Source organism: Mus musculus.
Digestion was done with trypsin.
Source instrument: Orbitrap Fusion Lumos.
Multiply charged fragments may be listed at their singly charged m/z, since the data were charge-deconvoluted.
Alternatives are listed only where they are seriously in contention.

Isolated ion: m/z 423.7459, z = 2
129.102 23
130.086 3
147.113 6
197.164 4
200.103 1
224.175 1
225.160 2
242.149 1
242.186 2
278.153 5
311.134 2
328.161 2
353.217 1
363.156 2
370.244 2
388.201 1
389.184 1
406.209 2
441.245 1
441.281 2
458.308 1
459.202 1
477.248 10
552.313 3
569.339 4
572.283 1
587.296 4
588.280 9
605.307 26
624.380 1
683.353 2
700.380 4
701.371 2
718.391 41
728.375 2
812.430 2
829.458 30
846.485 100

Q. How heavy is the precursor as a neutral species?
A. 845.477 Da, found by subtracting 1.00728 from the m/z and multiplying the difference by 2.

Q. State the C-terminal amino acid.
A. Lysine, K.

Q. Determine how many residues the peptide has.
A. 7 residues.

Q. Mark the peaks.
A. 846.485 p; 718.391 y6; 605.307 y5; 129.102 y1-H2O; 477.248 y4; 588.280 y5-NH3; 147.113 y1; 278.153 y2; 569.339 b5; 700.380 b6; 552.313 b5-NH3; 130.086 y1-NH3; 683.353 b6-NH3; 242.186 b2; 701.371 y6-NH3; 328.161 int QAQ; 441.281 b4; 406.209 y3; 370.244 b3; 225.160 b2-NH3; 389.184 y3-NH3; 224.175 b2-H2O; 441.245 int LQAQ; 242.149 int LQ; 353.217 b3-NH3; 459.202 int QAQM; 200.103 int QA; 388.201 y3-H2O

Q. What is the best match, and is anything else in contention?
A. KLQAQMK
Confidence: 0.99